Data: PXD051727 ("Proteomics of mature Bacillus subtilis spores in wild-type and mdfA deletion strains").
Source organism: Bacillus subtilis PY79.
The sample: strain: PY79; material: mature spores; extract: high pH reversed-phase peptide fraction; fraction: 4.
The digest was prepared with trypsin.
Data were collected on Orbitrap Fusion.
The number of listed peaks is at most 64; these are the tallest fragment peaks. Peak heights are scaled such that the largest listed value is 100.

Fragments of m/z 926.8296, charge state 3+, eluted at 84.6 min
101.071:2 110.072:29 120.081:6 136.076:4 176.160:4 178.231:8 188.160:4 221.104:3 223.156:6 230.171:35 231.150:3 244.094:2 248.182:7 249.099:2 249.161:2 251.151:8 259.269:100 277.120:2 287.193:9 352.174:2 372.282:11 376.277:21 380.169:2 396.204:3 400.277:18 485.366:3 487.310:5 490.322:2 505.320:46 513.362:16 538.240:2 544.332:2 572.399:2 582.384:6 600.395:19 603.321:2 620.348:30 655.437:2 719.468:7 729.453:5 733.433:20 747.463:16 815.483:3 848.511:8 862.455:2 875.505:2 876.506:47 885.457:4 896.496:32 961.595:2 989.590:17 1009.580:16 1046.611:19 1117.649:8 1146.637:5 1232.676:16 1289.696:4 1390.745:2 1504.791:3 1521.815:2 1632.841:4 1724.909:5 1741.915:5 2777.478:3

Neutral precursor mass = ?
The calculation (m/z − 1.00728) × 3 returns 2777.467 Da.

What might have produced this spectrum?
1. [+229.1629]-GILSFELGADGTGGQHLYLN[+0.9840]EK[+229.1629]: 99%

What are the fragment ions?
imm Q = 101.071, imm H = 110.072, imm F = 120.081, imm Y = 136.076, internal HL-CO = 223.156, cleaved tag = 230.171, internal GAD = 244.094, internal HL = 251.151, internal FE = 277.120, b1 = 287.193, a2 = 372.282, y1 = 376.277, internal GGQH = 380.169, b2 = 400.277, a3 = 485.366, y2-H2O = 487.310, y2 = 505.320, b3 = 513.362, a4 = 572.399, b4-H2O = 582.384, b4 = 600.395, y3-NH3 = 603.321, y3 = 620.348, a5 = 719.468, b5-H2O = 729.453, y4 = 733.433, b5 = 747.463, a6 = 848.511, b6 = 876.506, b16++ = 885.457, y5 = 896.496, a7 = 961.595, b7 = 989.590, y6 = 1009.580, b8 = 1046.611, b9 = 1117.649, y7 = 1146.637, b10 = 1232.676, b11 = 1289.696, b12 = 1390.745, b14 = 1504.791, b15 = 1632.841

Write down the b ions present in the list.
b1, b2, b3, b4, b5, b6, b7, b8, b9, b10, b11, b12, b14, b15 and b16.

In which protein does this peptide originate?
Beta-ketoacyl-[acyl-carrier-protein] synthase III 1 (fabHA, O34746), residues 174 to 195.